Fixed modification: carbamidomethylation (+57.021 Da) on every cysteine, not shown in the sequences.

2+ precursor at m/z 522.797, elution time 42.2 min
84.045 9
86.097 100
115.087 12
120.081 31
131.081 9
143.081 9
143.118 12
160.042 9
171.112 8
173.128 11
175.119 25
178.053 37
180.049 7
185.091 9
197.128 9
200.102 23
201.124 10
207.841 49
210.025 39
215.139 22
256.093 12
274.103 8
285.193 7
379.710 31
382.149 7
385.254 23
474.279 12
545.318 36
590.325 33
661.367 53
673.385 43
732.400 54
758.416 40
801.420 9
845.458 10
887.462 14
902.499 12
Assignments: 175.12 -> y1 | 385.25 -> y3 | 661.37 -> y5 | 732.40 -> y6 | 902.50 -> y8 | 143.08 -> b2 | 200.10 -> b3 | 115.09 -> a2 | 143.12 -> int GL-CO | 171.11 -> int GL | 84.05 -> Imm-E-H2O | 86.10 -> Imm-L/I | 120.08 -> Imm-F
Peptide call: AAGLAFEPLR [very high]
Calculated mass: 1043.5764 Da
Intensity explained: 44%
Backbone bonds with an ion: 6 of 9
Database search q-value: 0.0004
From protein: Condensation domain-containing protein involved in non-ribosomal peptide synthesis (RAM_31960, A0A9R0UBM4)
Residues: 369-378
Neutral mass: 1043.579 Da
Order not fixed by the main ion series: F6-E7, P8-L9

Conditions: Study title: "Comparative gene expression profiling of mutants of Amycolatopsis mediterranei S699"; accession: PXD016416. The sample was prepared from Amycolatopsis mediterranei S699. The sample was digested using trypsin. Instrument | Q Exactive.